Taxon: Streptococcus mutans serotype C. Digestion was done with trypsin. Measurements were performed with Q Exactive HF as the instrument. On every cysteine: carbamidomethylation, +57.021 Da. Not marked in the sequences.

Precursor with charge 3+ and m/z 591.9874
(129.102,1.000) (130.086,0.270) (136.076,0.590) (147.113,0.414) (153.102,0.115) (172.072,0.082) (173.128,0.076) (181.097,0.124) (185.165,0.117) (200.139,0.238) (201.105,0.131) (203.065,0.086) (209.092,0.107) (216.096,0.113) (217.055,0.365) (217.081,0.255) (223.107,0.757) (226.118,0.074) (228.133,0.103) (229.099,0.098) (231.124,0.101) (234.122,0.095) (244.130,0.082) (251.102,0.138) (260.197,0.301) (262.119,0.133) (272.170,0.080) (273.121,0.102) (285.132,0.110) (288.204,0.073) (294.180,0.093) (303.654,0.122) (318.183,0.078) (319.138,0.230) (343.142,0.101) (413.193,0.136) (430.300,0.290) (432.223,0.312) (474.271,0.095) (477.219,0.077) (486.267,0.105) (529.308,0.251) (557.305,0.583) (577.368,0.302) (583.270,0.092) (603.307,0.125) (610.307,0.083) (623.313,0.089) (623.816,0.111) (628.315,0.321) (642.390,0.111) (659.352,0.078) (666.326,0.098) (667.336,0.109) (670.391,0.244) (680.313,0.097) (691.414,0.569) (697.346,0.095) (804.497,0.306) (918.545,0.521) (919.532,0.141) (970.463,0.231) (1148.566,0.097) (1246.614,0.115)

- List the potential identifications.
  SKHFQPMNINFGIIK
Probability: 99%

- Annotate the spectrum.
  147.113,y_1
260.197,y_2
430.300,y_4
577.368,y_5
691.414,y_6
804.497,y_7
918.545,y_8
628.315,b_5
970.463,b_8
129.102,y_1-H2O
130.086,y_1-NH3
610.307,b_5-H2O
477.219,b_8-NH3^2
318.183,int. FGI
319.138,int. NFG
343.142,int. PMN
413.193,int. HFQ
432.223,int. INFG

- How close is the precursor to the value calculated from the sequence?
  The calculated m/z comes out at 591.9871, for an error of +0.4 ppm.

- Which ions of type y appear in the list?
  y1, y2, y4, y5, y6, y7 and y8.